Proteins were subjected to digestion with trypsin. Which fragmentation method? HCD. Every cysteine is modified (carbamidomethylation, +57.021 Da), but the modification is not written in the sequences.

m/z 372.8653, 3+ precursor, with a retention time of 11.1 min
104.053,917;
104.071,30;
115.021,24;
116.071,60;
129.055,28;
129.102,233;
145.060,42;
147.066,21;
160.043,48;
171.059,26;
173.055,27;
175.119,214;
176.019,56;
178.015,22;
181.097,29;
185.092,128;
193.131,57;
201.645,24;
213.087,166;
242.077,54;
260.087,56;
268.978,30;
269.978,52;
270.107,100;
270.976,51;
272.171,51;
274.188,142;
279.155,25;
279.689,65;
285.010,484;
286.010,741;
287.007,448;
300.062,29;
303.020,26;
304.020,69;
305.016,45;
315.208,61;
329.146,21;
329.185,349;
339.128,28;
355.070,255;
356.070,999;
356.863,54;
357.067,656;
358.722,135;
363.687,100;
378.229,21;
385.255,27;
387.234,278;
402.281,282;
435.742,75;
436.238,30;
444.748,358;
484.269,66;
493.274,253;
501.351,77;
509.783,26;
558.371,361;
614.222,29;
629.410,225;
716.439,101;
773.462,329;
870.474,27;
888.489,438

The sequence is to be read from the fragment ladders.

The neutral mass calculated from the precursor m/z 372.8653 and charge 3+ is 1115.574 Da.

From a start of water plus a proton (19.018), the y ions read from the C-terminal end:
y1 175.119: +156.101 = R
y2 274.188: +99.069 = V
y3 402.281: +128.093 = K
y4 501.351: +99.070 = V
y5 558.371: +57.020 = G
y6 629.410: +71.039 = A
y7 716.439: +87.029 = S
y8 773.462: +57.023 = G
y9 888.489: +115.027 = tentatively D
The gap from the last y ion to the whole peptide (MH+) is 228.09, which corresponds to maybe D + L/I, or E + V, or M + P, or N + N; order not shown

Sequence with mass gaps: {228.09}{115.027}GSAGVKVR.

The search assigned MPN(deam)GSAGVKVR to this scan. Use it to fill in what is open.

MP accounts for the 228.09 gap (calc. 228.093).
N(deam) accounts for the 115.027 gap (calc. 115.027).
Total: 1115.576 Da calculated, 1115.574 Da from the precursor.

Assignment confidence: 0.99
Labelled peaks: 104.053 (immonium M) | 145.060 (internal-GS) | 173.055 (internal-N(deam)G) | 175.119 (y1) | 185.092 (internal-PN(deam)-CO) | 193.131 (y3-NH3^2) | 201.645 (y3^2) | 213.087 (internal-PN(deam)) | 242.077 (internal-N(deam)GS-H2O) | 260.087 (internal-N(deam)GS) | 270.107 (internal-PN(deam)G) | 274.188 (y2) | 279.689 (y5^2) | 315.208 (y6^2) | 329.185 (y10^3) | 358.722 (y7^2) | 378.229 (y8-H2O^2) | 385.255 (y3-NH3) | 387.234 (y8^2) | 402.281 (y3) | 435.742 (y9-H2O^2) | 436.238 (y9-NH3^2) | 444.748 (y9^2) | 484.269 (y10-H2O^2) | 493.274 (y10^2) | 501.351 (y4) | 558.371 (y5) | 629.410 (y6) | 716.439 (y7) | 773.462 (y8) | 870.474 (y9-H2O) | 888.489 (y9)